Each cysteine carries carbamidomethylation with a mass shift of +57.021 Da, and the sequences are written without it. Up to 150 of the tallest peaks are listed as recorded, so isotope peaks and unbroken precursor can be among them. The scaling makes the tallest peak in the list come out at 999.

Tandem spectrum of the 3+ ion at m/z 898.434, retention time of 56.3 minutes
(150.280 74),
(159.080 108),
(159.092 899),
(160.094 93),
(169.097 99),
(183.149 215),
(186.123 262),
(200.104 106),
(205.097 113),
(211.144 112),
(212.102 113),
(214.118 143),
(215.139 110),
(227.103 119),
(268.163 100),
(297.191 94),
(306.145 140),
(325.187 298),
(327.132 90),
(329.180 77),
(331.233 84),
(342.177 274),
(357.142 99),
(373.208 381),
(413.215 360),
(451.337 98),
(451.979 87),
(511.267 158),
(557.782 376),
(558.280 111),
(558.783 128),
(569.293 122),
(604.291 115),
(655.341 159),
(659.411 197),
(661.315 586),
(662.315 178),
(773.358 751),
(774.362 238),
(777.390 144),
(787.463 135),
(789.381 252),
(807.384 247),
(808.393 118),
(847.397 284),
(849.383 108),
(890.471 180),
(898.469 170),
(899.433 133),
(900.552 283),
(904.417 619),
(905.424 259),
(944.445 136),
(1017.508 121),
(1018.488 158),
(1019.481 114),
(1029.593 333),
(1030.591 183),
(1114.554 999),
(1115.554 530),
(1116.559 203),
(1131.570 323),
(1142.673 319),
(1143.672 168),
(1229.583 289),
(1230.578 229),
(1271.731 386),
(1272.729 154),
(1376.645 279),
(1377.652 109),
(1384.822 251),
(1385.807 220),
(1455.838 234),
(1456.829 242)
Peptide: LTGTDVGYPGGLWFDPLGWGSGSPEK (high, 99%)
Modified residues: none
Cleavages seen: 13 of 25
Residues whose order the peaks leave open: L1-T2, G3-T4, D5-Y8, P9-G11, S21-K26
Interpreted peaks: 159.092 [imm(W)] | 160.094 [imm(W) M+1] | 183.149 [internal PL-CO] | 211.144 [internal PL] | 212.102 [internal PGG] | 215.139 [b2+] | 227.103 [internal PE] | 268.163 [internal PLG] | 325.187 [internal PGGL] | 373.208 [b4+] | 511.267 [internal PGGLW] | 557.782 [y11++] | 558.280 [y11++ M+1] | 558.783 [y11++ M+2] | 569.293 [b6-H2O+] | 604.291 [y6+] | 661.315 [y7+] | 662.315 [y7+ M+1] | 773.358 [y14-NH3++] | 789.381 [b8-H2O+] | 807.384 [b8+] | 808.393 [b8+ M+1] | 847.397 [y8+] | 904.417 [y9+] | 905.424 [y9+ M+1] | 1017.508 [y10+] | 1018.488 [b11+] | 1114.554 [y11+] | 1115.554 [y11+ M+1] | 1116.559 [y11+ M+2] | 1131.570 [b12+] | 1229.583 [y12+] | 1230.578 [y12+ M+1] | 1376.645 [y13+] | 1377.652 [y13+ M+1]
Probably co-isolated: NVQALEIELQSQLALK, 2+, precursor 899.01. Ions: 214.118 [b2+] | 331.233 [y3+] | 342.177 [b3+] | 413.215 [b4+] | 655.341 [b6+] | 659.411 [y6+] | 787.463 [y7+] | 900.552 [y8+] | 1029.593 [y9+] | 1142.673 [y10+] | 1455.838 [y13+]

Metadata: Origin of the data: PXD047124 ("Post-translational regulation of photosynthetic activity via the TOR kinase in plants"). Sample: Nicotiana benthamiana. Conditions of this sample: material: leaf; treatment: biotin labelling; time: 30 min; extract: streptavidin enrichment of biotinylated proteins. Proteins were subjected to digestion with trypsin. Fragmentation by HCD; spectra measured on Q Exactive.